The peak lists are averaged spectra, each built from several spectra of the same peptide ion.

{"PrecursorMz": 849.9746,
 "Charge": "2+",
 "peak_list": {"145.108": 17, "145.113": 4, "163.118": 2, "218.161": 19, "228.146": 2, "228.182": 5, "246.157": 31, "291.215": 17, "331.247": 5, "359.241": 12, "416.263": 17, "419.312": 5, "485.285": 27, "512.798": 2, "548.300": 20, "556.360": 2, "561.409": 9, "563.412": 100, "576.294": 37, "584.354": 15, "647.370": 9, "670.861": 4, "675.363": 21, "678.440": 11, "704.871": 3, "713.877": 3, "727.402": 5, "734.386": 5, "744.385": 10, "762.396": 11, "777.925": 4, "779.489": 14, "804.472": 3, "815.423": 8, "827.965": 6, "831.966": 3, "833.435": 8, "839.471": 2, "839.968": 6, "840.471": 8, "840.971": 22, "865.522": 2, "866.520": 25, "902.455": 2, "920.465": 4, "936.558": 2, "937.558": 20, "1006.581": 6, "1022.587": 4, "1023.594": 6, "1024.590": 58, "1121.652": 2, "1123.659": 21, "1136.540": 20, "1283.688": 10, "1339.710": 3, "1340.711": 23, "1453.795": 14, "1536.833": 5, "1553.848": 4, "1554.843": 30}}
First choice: (+144.10)-TLGC(+57.02)VSASTDK(+144.10)K(+144.10), high, 99%
Chemical formula: C63[13C]9H127N18[15N]3O23S
Monoisotopic mass: 1697.9347 Da
Intensity explained: 78%
Backbone bonds with an ion: 11 of 11
Protein match: Ornithine aminotransferase (OAT, Q6LFH8)
Protein positions: 151-162
Protein's organism: Plasmodium falciparum
Order not fixed by the main ion series: none
Identified fragments:
m/z 563.412: y2
m/z 1024.590: y7
m/z 576.294: b4
m/z 246.157: b1
m/z 866.520: y5
m/z 1340.711: y10
m/z 840.971: parent-H2O(2+)
m/z 675.363: b5
m/z 1123.659: y8
m/z 1136.540: b10
m/z 548.300: a4
m/z 937.558: y6
m/z 218.161: a1
m/z 416.263: b3
m/z 291.215: y1
m/z 145.108: intact tag
m/z 1453.795: y11
m/z 779.489: y4
m/z 359.241: b2
m/z 762.396: b6
m/z 678.440: y3
m/z 1283.688: y9
m/z 744.385: b6-H2O
m/z 647.370: a5
m/z 833.435: b7
m/z 815.423: b7-H2O
m/z 1006.581: y7-H2O
m/z 331.247: a2
m/z 727.402: y11(2+)
m/z 670.861: y10(2+)
m/z 920.465: b8
m/z 704.871: b11(2+)
m/z 902.455: b8-H2O
m/z 512.798: y7(2+)

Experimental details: This one is from Plasmodium falciparum. Fragmentation used: HCD.